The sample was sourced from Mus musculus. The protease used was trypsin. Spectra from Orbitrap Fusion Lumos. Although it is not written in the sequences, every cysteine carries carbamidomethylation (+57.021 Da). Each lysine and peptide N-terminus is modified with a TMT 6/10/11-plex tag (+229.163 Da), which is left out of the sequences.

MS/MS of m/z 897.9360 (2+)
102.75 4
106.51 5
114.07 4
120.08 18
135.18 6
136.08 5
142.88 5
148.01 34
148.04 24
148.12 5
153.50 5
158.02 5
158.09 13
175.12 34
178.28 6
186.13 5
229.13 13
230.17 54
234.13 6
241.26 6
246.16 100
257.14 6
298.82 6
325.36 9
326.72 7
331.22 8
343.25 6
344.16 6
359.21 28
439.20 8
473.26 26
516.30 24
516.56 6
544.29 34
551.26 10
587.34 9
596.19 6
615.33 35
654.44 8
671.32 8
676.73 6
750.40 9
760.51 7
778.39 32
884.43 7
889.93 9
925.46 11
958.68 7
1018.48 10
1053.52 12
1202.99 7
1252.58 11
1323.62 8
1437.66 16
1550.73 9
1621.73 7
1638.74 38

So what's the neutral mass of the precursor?
1793.857 Da, which is the difference m/z − 1.00728 multiplied by 2.

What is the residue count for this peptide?
13 amino acid residues.

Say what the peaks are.
y1 +R at 175.12, y2 +A at 246.16, b1 +E at 359.21, b2 +N at 473.26, b3 +A at 544.29, b4 +A at 615.33, b5 +Y at 778.39, b6 +F at 925.46, b7 +Q at 1053.52, y1-17 at 158.09, y2-17 at 229.13, y3-17 at 344.16, a1 at 331.22, a3 at 516.30, a4 at 587.34, a5 at 750.40, internal YFQ at 439.20, F immonium at 120.08, Y immonium at 136.08, whole tag at 230.17

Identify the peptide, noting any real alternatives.
ENAAYFQFFSDAR
Certainty: 99%